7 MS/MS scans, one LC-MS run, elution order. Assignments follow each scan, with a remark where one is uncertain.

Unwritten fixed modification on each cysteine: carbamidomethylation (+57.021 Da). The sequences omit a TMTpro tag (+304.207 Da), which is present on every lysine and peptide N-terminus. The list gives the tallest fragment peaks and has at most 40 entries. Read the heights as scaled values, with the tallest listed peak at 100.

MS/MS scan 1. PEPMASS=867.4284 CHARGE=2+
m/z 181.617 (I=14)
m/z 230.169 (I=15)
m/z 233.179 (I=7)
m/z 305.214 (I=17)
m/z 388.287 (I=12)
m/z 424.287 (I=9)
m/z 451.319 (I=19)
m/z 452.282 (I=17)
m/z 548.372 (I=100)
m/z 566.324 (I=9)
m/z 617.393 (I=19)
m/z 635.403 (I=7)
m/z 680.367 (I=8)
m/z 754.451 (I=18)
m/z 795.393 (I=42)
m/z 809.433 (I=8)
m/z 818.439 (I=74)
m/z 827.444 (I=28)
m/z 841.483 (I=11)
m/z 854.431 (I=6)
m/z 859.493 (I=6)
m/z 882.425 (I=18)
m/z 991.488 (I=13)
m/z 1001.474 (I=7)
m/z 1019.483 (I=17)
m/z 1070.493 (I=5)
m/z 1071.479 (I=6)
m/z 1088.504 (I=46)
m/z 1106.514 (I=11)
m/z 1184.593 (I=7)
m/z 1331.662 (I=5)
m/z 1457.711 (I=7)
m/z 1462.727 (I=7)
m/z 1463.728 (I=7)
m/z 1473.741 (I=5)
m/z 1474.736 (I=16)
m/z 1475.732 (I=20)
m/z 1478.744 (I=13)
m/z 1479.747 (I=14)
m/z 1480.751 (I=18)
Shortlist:
1) FNNDSHS[Phospho]PK | confident, 99%
Modifications: phosphorylation on S7; Elemental formula: C60[13C]14H115N16[15N]4O25P; Monoisotopic mass: 1732.8431 Da; Species: Homo sapiens
Assignments:
- cleaved tag, 305.214
- a1, 424.287
- y1, 451.319
- b1, 452.282
- y2, 548.372
- b2, 566.324
- y3-H3PO4, 617.393
- b3, 680.367
- y4-H3PO4, 754.451
- b4, 795.393
- precursor-H3PO4^2, 818.439
- y5-H3PO4, 841.483
- a5, 854.431
- b5, 882.425
- a6, 991.488
- b6-H2O, 1001.474
- b6, 1019.483
- b7-H3PO4, 1088.504
- y8-H3PO4, 1184.593

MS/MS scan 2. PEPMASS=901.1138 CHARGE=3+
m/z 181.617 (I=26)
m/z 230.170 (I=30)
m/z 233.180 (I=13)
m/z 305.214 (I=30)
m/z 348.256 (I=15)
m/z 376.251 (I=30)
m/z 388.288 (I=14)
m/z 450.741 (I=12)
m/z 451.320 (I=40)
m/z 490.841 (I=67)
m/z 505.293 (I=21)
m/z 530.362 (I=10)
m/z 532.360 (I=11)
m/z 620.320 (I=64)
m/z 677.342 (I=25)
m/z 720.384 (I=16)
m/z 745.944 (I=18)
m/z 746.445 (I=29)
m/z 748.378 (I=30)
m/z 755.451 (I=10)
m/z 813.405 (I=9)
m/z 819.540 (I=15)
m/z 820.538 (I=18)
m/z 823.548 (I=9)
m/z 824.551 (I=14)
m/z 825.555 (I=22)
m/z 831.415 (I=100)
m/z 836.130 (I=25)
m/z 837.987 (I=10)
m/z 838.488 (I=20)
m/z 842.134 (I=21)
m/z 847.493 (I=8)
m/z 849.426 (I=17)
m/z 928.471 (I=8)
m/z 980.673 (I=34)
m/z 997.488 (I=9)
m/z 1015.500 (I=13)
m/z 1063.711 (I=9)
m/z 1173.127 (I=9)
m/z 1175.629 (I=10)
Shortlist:
1) AEDGATPS[Phospho]PSNET[Phospho]PKK | possible, 50%
2) AEDGAT[Phospho]PSPSNET[Phospho]PKK | possible, 45%
These differ only in where the modification sits.
Species: Homo sapiens
Assignments for the leading candidate:
- cleaved tag, 305.214
- a1, 348.256
- b1, 376.251
- y1, 451.320
- y3^2, 490.841
- b2, 505.293
- int PK, 530.362
- y4-H3PO4^2, 532.360
- b3, 620.320
- b4, 677.342
- a5, 720.384
- y8-H3PO4^2, 745.944
- y8-H3PO4^2 M+1, 746.445
- b5, 748.378
- b6-H2O, 831.415
- b6, 849.426
- b7-H2O, 928.471
- y3, 980.673
- b8-H3PO4, 1015.500
- y4-H3PO4, 1063.711

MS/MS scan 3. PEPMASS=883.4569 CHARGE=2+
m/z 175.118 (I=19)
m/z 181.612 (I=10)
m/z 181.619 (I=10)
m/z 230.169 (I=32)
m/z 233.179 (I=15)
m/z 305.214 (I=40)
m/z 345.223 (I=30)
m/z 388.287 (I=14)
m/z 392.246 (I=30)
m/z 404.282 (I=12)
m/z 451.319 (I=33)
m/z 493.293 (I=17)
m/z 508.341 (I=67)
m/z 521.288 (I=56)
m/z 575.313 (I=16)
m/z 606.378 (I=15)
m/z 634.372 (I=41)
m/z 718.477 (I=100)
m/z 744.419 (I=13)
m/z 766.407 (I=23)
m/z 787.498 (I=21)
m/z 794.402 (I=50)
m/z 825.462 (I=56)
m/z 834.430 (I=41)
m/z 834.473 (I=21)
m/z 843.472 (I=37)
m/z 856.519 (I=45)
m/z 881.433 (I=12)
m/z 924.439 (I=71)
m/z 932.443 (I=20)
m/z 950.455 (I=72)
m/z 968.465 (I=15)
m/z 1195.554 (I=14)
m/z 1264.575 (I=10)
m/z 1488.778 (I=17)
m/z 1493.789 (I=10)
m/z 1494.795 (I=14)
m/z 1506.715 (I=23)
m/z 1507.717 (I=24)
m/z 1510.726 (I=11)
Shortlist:
1) SELCSS[Phospho]PLGK | confident, 99%
Modifications: phosphorylation on S6; Elemental formula: C60[13C]14H127N14[15N]4O26PS; Monoisotopic mass: 1764.8978 Da; Species: Homo sapiens
Assignments:
- cleaved tag, 305.214
- b1, 392.246
- y1, 451.319
- a2, 493.293
- y2, 508.341
- b2, 521.288
- a3, 606.378
- b3, 634.372
- y4, 718.477
- a4, 766.407
- y5-H3PO4, 787.498
- b4, 794.402
- precursor-H3PO4^2, 834.473
- b5, 881.433
- b6-H3PO4, 950.455

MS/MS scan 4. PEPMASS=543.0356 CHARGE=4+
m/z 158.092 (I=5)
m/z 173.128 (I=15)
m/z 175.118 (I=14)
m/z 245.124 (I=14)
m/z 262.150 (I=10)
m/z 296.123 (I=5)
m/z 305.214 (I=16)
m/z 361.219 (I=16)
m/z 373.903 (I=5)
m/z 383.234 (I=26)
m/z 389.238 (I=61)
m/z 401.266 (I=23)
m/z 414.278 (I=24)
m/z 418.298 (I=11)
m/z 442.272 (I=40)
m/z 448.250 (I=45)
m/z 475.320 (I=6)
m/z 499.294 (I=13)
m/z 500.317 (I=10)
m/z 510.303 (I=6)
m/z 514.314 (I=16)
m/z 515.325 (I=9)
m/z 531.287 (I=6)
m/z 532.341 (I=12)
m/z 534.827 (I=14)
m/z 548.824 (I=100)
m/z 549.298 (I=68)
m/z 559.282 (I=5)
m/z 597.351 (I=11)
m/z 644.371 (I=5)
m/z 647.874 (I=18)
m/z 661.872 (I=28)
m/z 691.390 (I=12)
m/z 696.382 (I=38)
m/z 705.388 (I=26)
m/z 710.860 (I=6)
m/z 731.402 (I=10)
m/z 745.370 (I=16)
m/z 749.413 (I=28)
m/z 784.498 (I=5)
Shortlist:
1) LGGLRPES[Phospho]PESLTSVSR | confident, 99%
Modifications: phosphorylation on S8; Elemental formula: C83[13C]7H155N24[15N]2O33P; Monoisotopic mass: 2168.1163 Da; Species: Homo sapiens
Assignments:
- y1-NH3, 158.092
- y1, 175.118
- y2-NH3, 245.124
- y2, 262.150
- cleaved tag, 305.214
- y3, 361.219
- b5^2, 401.266
- b1, 418.298
- y4, 448.250
- b2, 475.320
- b7^2, 514.314
- y5-H2O, 531.287
- b3, 532.341
- b8-H3PO4^2, 548.824
- y5, 549.298
- b9-H3PO4^2, 597.351
- y6-H2O, 644.371
- b10-H3PO4^2, 661.872
- b11-H3PO4^2, 705.388
- b10^2, 710.860
- y7-H2O, 731.402
- b11-H2O^2, 745.370
- y7, 749.413
- b5-NH3, 784.498

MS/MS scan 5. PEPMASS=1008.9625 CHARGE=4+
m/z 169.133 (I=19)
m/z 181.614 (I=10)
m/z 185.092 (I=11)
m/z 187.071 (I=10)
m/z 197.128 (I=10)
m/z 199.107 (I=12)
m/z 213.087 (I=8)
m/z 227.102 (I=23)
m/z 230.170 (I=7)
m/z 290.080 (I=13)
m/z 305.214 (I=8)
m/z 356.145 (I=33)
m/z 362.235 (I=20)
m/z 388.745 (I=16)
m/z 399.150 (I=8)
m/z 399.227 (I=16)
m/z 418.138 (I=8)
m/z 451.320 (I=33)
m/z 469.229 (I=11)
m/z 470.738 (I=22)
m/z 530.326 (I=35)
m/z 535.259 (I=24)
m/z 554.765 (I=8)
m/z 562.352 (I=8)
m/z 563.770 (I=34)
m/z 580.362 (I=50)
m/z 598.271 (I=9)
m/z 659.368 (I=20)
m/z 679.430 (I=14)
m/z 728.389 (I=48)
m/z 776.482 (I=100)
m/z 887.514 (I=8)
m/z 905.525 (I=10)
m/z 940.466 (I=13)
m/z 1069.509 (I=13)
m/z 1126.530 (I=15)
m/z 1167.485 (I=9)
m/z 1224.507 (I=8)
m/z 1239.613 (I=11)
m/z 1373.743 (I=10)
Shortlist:
1) GPAES[Phospho]PDEGITTTEGEGECEQTPEELEPVEK | probable, 90%
Modifications: phosphorylation on S5; Elemental formula: C153[13C]14H265N36[15N]4O70PS; Monoisotopic mass: 4031.8216 Da; Species: Homo sapiens
Assignments:
- int PV-CO, 169.133
- int PD-CO, 185.092
- int EG, 187.071
- int PV, 197.128
- int TP, 199.107
- int PD, 213.087
- int PE, 227.102
- int EC, 290.080
- cleaved tag, 305.214
- int PEE, 356.145
- b1, 362.235
- y4^2, 388.745
- int PDEG, 399.150
- int CEQ, 418.138
- y1, 451.320
- int PEEL, 469.229
- b3, 530.326
- y2-H2O, 562.352
- y2, 580.362
- int PEELE, 598.271
- b4, 659.368
- y3, 679.430
- b5-H3PO4, 728.389
- y4, 776.482
- y5-H2O, 887.514
- y5, 905.525
- b7-H3PO4, 940.466
- b8-H3PO4, 1069.509
- b9-H3PO4, 1126.530
- b8, 1167.485
- b9, 1224.507
- b10-H3PO4, 1239.613
- y9, 1373.743

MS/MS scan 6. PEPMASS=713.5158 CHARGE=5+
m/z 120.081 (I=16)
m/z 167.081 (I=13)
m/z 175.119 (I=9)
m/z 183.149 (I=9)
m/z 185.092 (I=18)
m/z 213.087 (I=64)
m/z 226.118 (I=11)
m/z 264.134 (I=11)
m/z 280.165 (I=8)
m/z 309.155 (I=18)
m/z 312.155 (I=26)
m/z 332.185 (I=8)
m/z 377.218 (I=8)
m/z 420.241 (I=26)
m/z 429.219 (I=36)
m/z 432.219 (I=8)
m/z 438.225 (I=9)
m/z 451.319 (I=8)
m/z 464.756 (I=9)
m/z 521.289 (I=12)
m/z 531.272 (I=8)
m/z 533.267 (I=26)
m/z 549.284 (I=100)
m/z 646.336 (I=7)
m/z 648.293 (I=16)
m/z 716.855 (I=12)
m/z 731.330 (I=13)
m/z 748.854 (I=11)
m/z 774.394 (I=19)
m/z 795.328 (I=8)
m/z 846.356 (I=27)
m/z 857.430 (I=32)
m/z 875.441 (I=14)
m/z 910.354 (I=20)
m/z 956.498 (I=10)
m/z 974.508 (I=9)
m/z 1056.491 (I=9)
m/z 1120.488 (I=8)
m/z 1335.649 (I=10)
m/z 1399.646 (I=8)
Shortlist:
1) DEPQTVPDVPSFGES[Phospho]PPLS[Phospho]PIDM[Oxidation]DTQER | likely, 80%
2) DEPQTVPDVPS[Phospho]FGESPPLS[Phospho]PIDM[Oxidation]DTQER | unlikely, 15%
These differ only in where the modification sits.
Species: Homo sapiens
Assignments for the leading candidate:
- F immonium, 120.081
- int PS-H2O, 167.081
- y1, 175.119
- int PS, 185.092
- int PD, 213.087
- int PQ, 226.118
- int VPD, 312.155
- b1, 420.241
- y3, 432.219
- a2, 521.289
- b2-H2O, 531.272
- y4, 533.267
- b2, 549.284
- b3, 646.336
- y5, 648.293
- y6-CH4SO, 731.330
- y13-H3PO4^2, 748.854
- b4, 774.394
- y6, 795.328
- y7-CH4SO, 846.356
- b5-H2O, 857.430
- b5, 875.441
- y7, 910.354
- b6-H2O, 956.498
- b6, 974.508
- y9-CH4SO, 1056.491
- y9, 1120.488
- y12-H3PO4, 1399.646

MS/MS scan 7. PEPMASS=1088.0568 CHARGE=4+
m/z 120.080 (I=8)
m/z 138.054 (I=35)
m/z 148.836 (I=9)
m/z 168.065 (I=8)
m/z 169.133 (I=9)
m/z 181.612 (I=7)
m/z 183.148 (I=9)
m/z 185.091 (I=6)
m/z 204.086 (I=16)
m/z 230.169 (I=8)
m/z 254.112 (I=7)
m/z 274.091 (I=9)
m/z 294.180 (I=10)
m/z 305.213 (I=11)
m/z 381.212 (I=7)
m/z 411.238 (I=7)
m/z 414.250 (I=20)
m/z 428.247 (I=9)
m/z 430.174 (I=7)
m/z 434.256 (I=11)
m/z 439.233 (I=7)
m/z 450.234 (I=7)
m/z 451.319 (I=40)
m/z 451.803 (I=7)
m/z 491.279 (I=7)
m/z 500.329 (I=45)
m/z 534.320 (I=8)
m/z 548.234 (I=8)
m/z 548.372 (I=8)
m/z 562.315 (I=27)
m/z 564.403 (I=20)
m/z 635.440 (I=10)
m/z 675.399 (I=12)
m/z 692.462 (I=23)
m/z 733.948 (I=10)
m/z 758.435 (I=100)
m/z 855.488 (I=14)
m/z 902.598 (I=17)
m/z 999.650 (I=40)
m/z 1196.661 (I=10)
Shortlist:
1) EGALT[Phospho]PPPFPSSFELAQENGPGM[Oxidation]QPPVSSPPLGALK | probable, 90%
Modifications: phosphorylation on T5 and oxidation on M23; Elemental formula: C181[13C]14H305N42[15N]4O61PS; Monoisotopic mass: 4348.1988 Da; Species: Homo sapiens
Assignments:
- F immonium, 120.080
- int PS, 185.091
- int PPV, 294.180
- cleaved tag, 305.213
- int PPVS, 381.212
- int PGM[Oxidation]Q, 430.174
- b1, 434.256
- int PPPF, 439.233
- y1, 451.319
- y6^2, 451.803
- b2, 491.279
- y7^2, 500.329
- a3, 534.320
- int PSSFE, 548.234
- b3, 562.315
- y2, 564.403
- y3, 635.440
- b4, 675.399
- y4, 692.462
- y12^2, 733.948
- b5-H3PO4, 758.435
- b6-H3PO4, 855.488
- y6, 902.598
- y7, 999.650
- b9-H3PO4, 1196.661

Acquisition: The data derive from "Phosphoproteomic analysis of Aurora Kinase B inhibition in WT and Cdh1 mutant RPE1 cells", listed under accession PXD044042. The sample is from Homo sapiens. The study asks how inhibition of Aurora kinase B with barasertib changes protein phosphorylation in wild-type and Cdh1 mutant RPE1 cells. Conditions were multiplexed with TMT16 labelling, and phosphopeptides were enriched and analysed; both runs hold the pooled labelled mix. Cleaved with trypsin. Fragmentation was carried out by HCD, with Orbitrap Eclipse as the instrument.